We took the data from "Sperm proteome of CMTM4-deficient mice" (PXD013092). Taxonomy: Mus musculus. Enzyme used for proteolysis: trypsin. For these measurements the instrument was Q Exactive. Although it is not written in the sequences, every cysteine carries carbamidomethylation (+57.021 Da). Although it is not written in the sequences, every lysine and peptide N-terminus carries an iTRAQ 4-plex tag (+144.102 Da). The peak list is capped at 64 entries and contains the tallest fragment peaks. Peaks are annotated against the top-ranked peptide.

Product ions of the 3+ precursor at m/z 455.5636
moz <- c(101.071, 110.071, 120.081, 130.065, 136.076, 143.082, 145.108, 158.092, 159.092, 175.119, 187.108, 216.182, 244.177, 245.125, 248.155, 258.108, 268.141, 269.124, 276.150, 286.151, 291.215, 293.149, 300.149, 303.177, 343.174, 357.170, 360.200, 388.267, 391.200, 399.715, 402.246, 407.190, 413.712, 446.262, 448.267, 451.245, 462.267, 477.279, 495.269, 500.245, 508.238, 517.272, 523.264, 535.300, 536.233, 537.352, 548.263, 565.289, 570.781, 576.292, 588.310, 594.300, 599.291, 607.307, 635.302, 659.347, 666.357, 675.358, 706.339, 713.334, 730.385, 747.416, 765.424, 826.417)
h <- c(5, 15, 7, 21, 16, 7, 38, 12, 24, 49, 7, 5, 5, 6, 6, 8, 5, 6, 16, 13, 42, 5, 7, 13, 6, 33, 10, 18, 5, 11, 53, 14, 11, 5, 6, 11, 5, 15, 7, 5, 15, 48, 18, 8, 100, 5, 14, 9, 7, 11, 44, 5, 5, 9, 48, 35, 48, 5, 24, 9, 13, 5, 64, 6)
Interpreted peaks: 175.119 [y1] | 303.177 [y2] | 402.246 [y3] | 517.272 [y4] | 588.310 [y5] | 659.347 [y6] | 730.385 [y7] | 276.150 [b1] | 407.190 [b2] | 536.233 [b3] | 635.302 [b4] | 706.339 [b5] | 158.092 [y1-17] | 286.151 [y2-17] | 500.245 [y4-17] | 248.155 [a1] | 508.238 [a3] | 607.307 [a4] | 143.082 [int. AA] | 258.108 [int. AAD] | 101.071 [Imm-Q] | 145.108 [cleaved tag]
First choice: MMEVAAADVQR
Certainty: 99%
Molecular formula: C53[13C]3H97N16[15N]O18S2
Bond coverage: 10 of 10
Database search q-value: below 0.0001
Protein match: Cytosolic non-specific dipeptidase (Cndp2, Q9D1A2)
Protein positions: 44-54
Protein's organism: Mus musculus
Precursor neutral mass: 1363.669 Da
Residues whose order the peaks leave open: none